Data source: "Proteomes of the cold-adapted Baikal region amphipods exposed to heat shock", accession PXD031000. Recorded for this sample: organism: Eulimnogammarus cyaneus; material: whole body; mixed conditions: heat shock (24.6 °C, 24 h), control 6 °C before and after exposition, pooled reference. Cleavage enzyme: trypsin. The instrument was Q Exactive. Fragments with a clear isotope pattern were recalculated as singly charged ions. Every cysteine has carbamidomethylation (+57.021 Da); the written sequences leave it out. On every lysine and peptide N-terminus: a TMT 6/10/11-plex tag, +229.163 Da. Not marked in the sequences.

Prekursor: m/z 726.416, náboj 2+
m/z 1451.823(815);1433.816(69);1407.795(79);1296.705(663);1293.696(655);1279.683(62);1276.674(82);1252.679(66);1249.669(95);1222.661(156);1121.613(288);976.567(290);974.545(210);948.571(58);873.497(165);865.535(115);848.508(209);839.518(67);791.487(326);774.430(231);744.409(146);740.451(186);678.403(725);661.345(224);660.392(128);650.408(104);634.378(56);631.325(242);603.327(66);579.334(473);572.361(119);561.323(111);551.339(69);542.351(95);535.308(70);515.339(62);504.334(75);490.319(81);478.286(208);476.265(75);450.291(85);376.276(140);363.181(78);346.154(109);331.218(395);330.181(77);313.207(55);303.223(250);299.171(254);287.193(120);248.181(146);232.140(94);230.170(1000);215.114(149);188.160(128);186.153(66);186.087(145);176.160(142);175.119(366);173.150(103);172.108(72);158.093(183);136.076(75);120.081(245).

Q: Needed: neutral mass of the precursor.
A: The expression (m/z − 1.00728) × 2 evaluates to 1450.817 Da.

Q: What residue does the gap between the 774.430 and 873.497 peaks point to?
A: A gap of 99.067 fits valine (V), residue mass 99.068.

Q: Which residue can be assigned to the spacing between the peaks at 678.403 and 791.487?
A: They sit 113.084 apart, and that matches leucine or isoleucine (L/I) (residue mass 113.084).

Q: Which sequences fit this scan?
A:
  GYPNLVTFVGR - confident

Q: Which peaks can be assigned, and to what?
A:
175.119,y1
232.140,y2
478.286,y4
579.334,y5
678.403,y6
791.487,y7
287.193,b1
661.345,b4
774.430,b5
873.497,b6
974.545,b7
1121.613,b8
158.093,y1-NH3
215.114,y2-NH3
561.323,y5-H2O
660.392,y6-H2O
1451.823,precursor
120.081,immonium F
136.076,immonium Y
230.170,tag ion

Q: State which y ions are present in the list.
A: y1, y2, y4, y5, y6 and y7.

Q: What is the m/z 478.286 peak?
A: The ion y4 accounts for m/z 478.286: the last 4 residues (FVGR), charge 1+.

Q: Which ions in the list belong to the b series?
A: b1, b4, b5, b6, b7 and b8.